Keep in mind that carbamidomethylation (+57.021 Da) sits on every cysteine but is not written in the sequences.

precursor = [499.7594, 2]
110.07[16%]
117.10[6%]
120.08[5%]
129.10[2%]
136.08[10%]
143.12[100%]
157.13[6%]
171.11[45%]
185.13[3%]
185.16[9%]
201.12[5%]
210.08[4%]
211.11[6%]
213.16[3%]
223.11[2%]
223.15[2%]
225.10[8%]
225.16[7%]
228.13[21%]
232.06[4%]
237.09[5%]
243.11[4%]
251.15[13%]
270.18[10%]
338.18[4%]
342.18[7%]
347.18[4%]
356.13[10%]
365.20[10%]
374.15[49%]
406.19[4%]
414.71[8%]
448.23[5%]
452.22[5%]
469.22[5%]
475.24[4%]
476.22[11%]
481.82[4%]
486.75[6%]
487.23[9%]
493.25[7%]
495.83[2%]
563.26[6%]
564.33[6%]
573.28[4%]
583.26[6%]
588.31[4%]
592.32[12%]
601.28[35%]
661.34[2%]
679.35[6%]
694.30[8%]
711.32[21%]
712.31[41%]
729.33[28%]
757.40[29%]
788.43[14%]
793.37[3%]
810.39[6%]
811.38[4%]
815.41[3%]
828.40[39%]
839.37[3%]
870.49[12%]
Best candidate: GIVQNLHSM (confidence 99%)
Precursor error: +2.7 ppm
Explained intensity: 69%
Cleavages seen: 6 of 8
Source protein: Sedoheptulokinase (SHPK, Q9UHJ6)
Position in protein: 405-413
Taxon: Homo sapiens
What each peak is:
ion	m/z
y2	237.09
y3	374.15
y4	487.23
y5	601.28
y6	729.33
y7	828.40
y7(2+)	414.71
b2	171.11
b3	270.18
y4-H2O	469.22
y5-H2O	583.26
y6-H2O	711.32
y6-NH3	712.31
y7-H2O	810.39
y7-NH3	811.38
y7-NH3(2+)	406.19
a2	143.12
internal IV-CO	185.16
internal IV	213.16
internal LH-CO	223.15
internal HS	225.10
internal VQ	228.13
internal QN	243.11
internal LH	251.15
internal LHS	338.18
internal VQN	342.18
internal NLHS	452.22
internal QNLH	493.25
immonium H	110.07

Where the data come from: Organism of origin: Homo sapiens. MS/MS fragmentation: HCD.